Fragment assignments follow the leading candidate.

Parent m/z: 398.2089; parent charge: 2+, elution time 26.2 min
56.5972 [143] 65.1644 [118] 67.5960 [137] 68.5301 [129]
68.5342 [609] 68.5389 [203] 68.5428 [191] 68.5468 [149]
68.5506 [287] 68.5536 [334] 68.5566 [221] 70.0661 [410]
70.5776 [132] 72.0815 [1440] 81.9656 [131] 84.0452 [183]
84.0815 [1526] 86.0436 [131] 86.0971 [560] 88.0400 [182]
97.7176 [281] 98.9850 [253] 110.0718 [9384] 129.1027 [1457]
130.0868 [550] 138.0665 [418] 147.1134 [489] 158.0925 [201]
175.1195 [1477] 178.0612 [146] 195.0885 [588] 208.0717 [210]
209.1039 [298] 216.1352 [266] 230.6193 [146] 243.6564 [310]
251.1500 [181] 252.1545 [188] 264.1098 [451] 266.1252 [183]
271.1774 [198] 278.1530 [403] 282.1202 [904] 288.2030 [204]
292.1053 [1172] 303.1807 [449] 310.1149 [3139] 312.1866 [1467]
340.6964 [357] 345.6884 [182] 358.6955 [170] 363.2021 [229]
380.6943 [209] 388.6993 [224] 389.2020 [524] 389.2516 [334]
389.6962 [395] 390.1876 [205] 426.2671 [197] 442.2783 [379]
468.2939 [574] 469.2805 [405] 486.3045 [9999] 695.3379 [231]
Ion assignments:
ion	m/z
y1	175.1195
y2	288.2030
y3	389.2516
y4	486.3045
y4++	243.6564
y5++	312.1866
y6++	340.6964
b3	310.1149
y1-NH3	158.0925
y2-NH3	271.1774
y4-H2O	468.2939
y4-NH3	469.2805
y5-H2O++	303.1807
b3-H2O	292.1053
a1	88.0400
a3	282.1202
parent-H2O++	389.2020
parent-NH3++	389.6962
int. GH	195.0885
immonium P	70.0661
immonium L/I	86.0971
immonium H	110.0718
Matches:
  DGHPTLR (99%)
Mass error: -0.3 ppm
Intensity explained: 70%

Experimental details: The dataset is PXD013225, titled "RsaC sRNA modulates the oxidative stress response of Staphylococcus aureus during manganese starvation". The specimen is from Staphylococcus aureus. The protein sample was treated with trypsin for digestion.